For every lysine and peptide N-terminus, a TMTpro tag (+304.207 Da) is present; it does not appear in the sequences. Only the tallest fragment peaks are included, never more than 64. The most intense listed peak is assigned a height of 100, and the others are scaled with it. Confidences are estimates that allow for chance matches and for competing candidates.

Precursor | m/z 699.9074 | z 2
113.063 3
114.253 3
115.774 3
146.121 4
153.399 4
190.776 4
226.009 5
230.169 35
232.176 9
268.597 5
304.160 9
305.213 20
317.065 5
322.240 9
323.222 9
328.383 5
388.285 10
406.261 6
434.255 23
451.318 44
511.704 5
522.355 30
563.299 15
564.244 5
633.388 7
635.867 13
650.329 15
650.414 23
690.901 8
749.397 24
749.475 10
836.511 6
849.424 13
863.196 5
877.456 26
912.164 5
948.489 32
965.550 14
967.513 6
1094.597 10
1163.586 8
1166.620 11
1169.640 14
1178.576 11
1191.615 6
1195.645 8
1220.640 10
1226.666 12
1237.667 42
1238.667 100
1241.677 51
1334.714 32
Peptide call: EESVQAK - firm
Modifications: only the fixed ones; Molecular formula: C48[13C]14H105N11[15N]4O20; Calculated monoisotopic mass: 1397.8011 Da; Precursor error: -0.6 ppm; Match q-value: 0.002; Observed mass: 1397.800 Da; Residues the ladder does not order: none
Labelled peaks: 305.213 is tag ion, 406.261 is a1+, 434.255 is b1+, 451.318 is y1+, 522.355 is y2+, 563.299 is b2+, 633.388 is y3-NH3+, 650.329 is b3+, 650.414 is y3+, 690.901 is precursor-H2O++, 749.397 is b4+, 749.475 is y4+, 836.511 is y5+, 877.456 is b5+, 948.489 is b6+, 965.550 is y6+

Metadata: Source organism: Mus musculus. Conditions of this sample: strain: C57BL/6J; genotype: wild type; mixed in run: ages 6, 15, 24 and 30 months. Protein digestion was performed with trypsin. The data come from Orbitrap Fusion Lumos.